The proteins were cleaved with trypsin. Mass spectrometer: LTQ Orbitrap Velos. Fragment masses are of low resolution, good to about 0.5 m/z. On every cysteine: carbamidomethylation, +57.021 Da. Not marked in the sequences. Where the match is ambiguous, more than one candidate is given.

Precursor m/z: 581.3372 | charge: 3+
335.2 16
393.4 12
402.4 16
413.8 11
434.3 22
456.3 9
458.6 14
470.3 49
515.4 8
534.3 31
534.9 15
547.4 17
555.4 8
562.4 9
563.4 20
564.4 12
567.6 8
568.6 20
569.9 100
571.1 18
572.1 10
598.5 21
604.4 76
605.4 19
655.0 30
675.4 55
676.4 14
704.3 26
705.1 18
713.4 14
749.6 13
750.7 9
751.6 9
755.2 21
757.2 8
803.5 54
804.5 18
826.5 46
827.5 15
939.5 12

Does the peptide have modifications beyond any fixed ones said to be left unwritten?
Nope.

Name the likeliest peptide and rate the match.
LTLQEQLLQAGLVTSK
Confidence: secure, 99%

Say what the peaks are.
ion	m/z
y3	335.2
y4	434.3
y5	547.4
y6	604.4
y7	675.4
y8	803.5
y8 2+	402.4
y10 2+	515.4
b4	456.3
b6	713.4
b7	826.5
b8	939.5
b8 2+	470.3
b9 2+	534.3
b10 2+	569.9
b11 2+	598.5
b12 2+	655.0
b14 2+	755.2
y6 isotope	605.4
y7 isotope	676.4
y8 isotope	804.5
b7 isotope	827.5

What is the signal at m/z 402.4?
The signal at m/z 402.4 is annotated y8 2+: the last 8 residues (QAGLVTSK), charge 2+.